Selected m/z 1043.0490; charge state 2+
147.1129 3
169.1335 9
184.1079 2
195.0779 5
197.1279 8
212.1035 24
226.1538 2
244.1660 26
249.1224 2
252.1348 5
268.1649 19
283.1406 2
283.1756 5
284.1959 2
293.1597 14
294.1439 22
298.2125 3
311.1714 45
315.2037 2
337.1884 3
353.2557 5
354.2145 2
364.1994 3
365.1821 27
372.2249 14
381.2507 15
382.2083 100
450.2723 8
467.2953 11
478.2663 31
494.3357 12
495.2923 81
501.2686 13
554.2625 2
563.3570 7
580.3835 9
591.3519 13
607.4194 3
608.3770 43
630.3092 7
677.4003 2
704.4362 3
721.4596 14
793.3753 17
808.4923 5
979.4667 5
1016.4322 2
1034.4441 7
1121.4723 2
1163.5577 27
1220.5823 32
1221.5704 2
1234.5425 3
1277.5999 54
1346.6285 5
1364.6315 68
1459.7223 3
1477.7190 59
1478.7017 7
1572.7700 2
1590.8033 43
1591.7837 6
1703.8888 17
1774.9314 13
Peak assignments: y(1)+ = 147.1129 | internal-PV-CO = 169.1335 | a(2)+ = 184.1079 | b(2)-NH3+ = 195.0779 | internal-PV = 197.1279 | b(2)+ = 212.1035 | y(2)-H2O+ = 226.1538 | y(2)+ = 244.1660 | internal-PVA = 268.1649 | a(3)+ = 283.1756 | internal-VAI = 284.1959 | b(3)-H2O+ = 293.1597 | b(3)-NH3+ = 294.1439 | internal-AII = 298.2125 | b(3)+ = 311.1714 | y(3)+ = 315.2037 | y(4)-H2O+ = 354.2145 | b(4)-H2O+ = 364.1994 | b(4)-NH3+ = 365.1821 | y(4)+ = 372.2249 | internal-PVAI = 381.2507 | b(4)+ = 382.2083 | a(5)+ = 467.2953 | b(5)-NH3+ = 478.2663 | internal-PVAII = 494.3357 | b(5)+ = 495.2923 | y(5)+ = 501.2686 | a(6)+ = 580.3835 | b(6)-NH3+ = 591.3519 | internal-PVAIIL = 607.4194 | b(6)+ = 608.3770 | y(6)+ = 630.3092 | b(7)-NH3+ = 704.4362 | b(7)+ = 721.4596 | y(7)+ = 793.3753 | b(8)+ = 808.4923 | y(9)+ = 979.4667 | y(11)+ = 1163.5577 | y(12)+ = 1220.5823 | y(13)+ = 1277.5999 | y(14)-H2O+ = 1346.6285 | y(14)+ = 1364.6315 | y(15)+ = 1477.7190 | y(16)+ = 1590.8033 | y(17)+ = 1703.8888 | y(18)+ = 1774.9314
Proposed peptides: {"NPVAIILSGGPSSVYEEGAPK": 0.99}
Modifications: none
Formula: C93H149N23O31
Calculated mass: 2084.0790 Da
Precursor mass error: +2.1 ppm
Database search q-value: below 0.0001

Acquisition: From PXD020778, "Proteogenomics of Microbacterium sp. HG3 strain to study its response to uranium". The origin of the sample is Microbacterium sp. Sample details: strain: HG3. Digestion was done with trypsin. The instrument was Q Exactive HF.